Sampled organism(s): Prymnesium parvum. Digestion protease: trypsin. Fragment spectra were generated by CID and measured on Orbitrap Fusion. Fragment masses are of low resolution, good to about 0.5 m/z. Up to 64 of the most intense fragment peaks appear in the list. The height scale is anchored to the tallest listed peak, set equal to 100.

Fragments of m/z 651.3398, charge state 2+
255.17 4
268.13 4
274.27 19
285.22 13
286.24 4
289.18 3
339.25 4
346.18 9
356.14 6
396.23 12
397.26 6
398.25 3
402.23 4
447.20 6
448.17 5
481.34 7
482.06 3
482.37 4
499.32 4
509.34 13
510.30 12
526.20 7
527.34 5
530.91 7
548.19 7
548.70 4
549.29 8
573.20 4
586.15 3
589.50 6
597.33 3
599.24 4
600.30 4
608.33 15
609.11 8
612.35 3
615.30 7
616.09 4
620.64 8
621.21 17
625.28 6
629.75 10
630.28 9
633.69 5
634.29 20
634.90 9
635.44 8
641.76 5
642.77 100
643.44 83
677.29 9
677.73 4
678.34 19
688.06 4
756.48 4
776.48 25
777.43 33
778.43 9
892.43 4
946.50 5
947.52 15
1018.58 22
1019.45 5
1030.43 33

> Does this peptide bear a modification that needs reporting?
No modification to report.

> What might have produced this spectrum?
QGVAGIVETTGNR
How sure: 0.99
Close rivals: none

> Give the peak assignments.
268.13 [b3-17] | 285.22 [b3] | 289.18 [y2] | 346.18 [y3] | 356.14 [b4] | 396.23 [b5-17] | 447.20 [y4] | 509.34 [b6-17 or y10^2] | 526.20 [b6] | 548.19 [y5] | 608.33 [b7-17] | 625.28 [b7] | 642.77 [prec-18^2] | 677.29 [y6] | 776.48 [y7] | 946.50 [y9]